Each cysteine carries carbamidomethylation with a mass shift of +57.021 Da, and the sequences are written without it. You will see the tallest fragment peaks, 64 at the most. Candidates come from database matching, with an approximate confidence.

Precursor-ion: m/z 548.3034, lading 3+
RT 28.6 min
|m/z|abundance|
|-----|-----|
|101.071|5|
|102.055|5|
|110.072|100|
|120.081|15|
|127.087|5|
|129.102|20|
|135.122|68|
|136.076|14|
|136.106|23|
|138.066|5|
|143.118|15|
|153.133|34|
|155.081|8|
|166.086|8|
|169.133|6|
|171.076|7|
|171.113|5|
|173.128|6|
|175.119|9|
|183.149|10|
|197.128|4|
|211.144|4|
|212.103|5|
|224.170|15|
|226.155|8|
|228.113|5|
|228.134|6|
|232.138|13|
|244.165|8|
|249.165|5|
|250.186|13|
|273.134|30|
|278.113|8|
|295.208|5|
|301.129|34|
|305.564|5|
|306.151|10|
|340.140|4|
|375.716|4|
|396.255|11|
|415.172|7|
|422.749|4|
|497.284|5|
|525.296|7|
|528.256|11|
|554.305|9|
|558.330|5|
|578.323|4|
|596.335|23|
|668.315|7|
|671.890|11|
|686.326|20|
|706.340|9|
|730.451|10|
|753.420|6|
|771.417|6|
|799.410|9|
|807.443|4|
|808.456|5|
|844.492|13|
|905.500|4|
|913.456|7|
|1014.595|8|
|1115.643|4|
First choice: HYGGLTGLNK(+6)AETAAK(+6) [99%]
Mods: a heavy SILAC label on K10 and a heavy SILAC label on K16
Molecular formula: C59[13C]12H115N21O23
Calculated mass: 1641.8877 Da
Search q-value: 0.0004
Measured neutral mass: 1641.888 Da
Order not shown by the fragments: none
Fragment assignments: imm(E) (102.055); imm(H) (110.072); y1-18 (135.122); imm(Y) (136.076); y1-17 (136.106); int. GL-28 (143.118); y1 (153.133); int. GL (171.113); y2 (224.170); int. LN (228.134); int. NK(+6) (249.165); a2 (273.134); int. YGG (278.113); y3 (295.208); b2 (301.129); b6-18(2+) (306.151); b3-18 (340.140); y4 (396.255); b4 (415.172); y8(2+) (422.749); y5 (525.296); b5 (528.256); y11(2+) (558.330); y6-18 (578.323); y6 (596.335); b7-18 (668.315); y14(2+) (671.890); b7 (686.326); y7 (730.451); y15(2+) (753.420); a8 (771.417); b8 (799.410); y8 (844.492); b9 (913.456); y10 (1014.595); y11 (1115.643)

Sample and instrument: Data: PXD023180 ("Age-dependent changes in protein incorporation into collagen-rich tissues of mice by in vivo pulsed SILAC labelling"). The sample was sourced from Mus musculus. Conditions of this sample: treatment: pulsed SILAC heavy lysine diet. Digestion protease: trypsin. The spectra were recorded with HCD fragmentation.